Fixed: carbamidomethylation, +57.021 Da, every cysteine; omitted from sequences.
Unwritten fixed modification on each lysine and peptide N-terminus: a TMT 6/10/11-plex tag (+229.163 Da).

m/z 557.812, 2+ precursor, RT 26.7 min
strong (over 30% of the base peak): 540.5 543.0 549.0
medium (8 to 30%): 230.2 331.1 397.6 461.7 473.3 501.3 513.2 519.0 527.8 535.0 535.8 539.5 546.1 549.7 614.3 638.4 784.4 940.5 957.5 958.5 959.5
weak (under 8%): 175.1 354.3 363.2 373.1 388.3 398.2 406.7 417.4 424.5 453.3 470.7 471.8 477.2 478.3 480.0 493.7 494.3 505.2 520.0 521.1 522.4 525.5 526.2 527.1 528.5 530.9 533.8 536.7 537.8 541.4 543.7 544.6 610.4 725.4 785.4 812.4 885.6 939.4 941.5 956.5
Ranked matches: {"TGIHSSQR": "very strong, 99%"}
PTMs: only the fixed ones; Chemical formula: C43[13C]4H80N15[15N]O15; Calculated monoisotopic mass: 1113.6094 Da; Share of listed intensity explained: 38%; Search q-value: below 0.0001; Protein: Histone-lysine N-methyltransferase 2A (KMT2A, Q03164); Position in protein: 3463-3470; Taxon: Homo sapiens; Observed mass: 1113.609 Da
Peak identities: 175.1 [y1] | 230.2 [y4-18^2] | 331.1 [b1] | 373.1 [y3-17] | 388.3 [b2] | 473.3 [a3] | 477.2 [y4] | 501.3 [b3] | 549.0 [parent-18^2] | 610.4 [a4] | 614.3 [y5] | 638.4 [b4] | 725.4 [b5] | 784.4 [y7] | 785.4 [y7 13C] | 812.4 [b6] | 940.5 [b7] | 941.5 [b7 13C]

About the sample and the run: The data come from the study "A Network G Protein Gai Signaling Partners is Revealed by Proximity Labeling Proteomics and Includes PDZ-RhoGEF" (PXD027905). The sample derives from Homo sapiens. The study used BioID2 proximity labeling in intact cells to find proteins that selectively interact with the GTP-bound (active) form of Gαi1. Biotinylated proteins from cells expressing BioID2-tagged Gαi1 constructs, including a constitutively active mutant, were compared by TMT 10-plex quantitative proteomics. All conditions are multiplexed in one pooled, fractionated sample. Digest: trypsin. Fragmentation was carried out by CID, with Orbitrap Fusion as the instrument. MS2 resolution: low (0.5 m/z tolerance).